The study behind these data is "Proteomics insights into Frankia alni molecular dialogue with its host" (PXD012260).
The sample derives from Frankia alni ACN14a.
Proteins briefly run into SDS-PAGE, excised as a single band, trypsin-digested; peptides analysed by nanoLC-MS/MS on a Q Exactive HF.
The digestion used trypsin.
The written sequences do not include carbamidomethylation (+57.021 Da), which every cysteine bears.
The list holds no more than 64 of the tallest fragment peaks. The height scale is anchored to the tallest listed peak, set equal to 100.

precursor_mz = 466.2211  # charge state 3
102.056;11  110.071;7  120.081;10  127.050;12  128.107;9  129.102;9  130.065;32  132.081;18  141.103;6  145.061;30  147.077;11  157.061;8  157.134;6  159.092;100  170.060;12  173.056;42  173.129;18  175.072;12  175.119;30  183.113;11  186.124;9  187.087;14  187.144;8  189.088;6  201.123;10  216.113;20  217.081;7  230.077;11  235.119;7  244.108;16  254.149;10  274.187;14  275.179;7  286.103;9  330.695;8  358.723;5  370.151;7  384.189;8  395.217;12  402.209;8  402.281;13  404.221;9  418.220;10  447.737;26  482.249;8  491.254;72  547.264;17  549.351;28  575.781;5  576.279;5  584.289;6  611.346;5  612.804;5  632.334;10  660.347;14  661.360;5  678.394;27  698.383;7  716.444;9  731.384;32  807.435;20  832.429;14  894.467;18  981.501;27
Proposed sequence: DGGWSSEEFKVR
Estimated confidence: 99%
PTMs: none
Formula: C61H89N17O21
Calculated mass: 1395.6419 Da
Precursor error: -0.3 ppm
Intensity explained: 64%
Bonds covered: 10 of 11
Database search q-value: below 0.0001
Protein: Aspartate-semialdehyde dehydrogenase (asd, Q0RT25)
Order not shown by the fragments: D1-G2
Annotated peaks:
* 159.09 = immonium W
* 491.25 = y8(2+)
* 173.06 = b2
* 145.06 = a2
* 175.12 = y1
* 549.35 = y4
* 678.39 = y5
* 981.50 = y8
* 447.74 = y7(2+)
* 216.11 = int GW-28
* 807.44 = y6
* 894.47 = y7
* 244.11 = int GW
* 274.19 = y2
* 402.28 = y3
* 395.22 = y6-18(2+)
* 175.07 = int SS
* 102.06 = immonium E
* 230.08 = b3
* 147.08 = int SS-28
* 120.08 = immonium F
* 404.22 = y6(2+)
* 482.25 = y8-18(2+)
* 330.70 = y5-18(2+)
* 157.06 = int SS-18
* 275.18 = y4(2+)
* 217.08 = int SE
* 189.09 = int SE-28
* 584.29 = y9(2+)
* 612.80 = y10(2+)
* 576.28 = y9-17(2+) isotope
* 575.78 = y9-17(2+)
Another precursor seems to contribute: VTAIEWGR (2+, m/z 466.25): b2 201.12, y3 418.22, y4 547.26, y5 660.35, y6 731.38, y7 832.43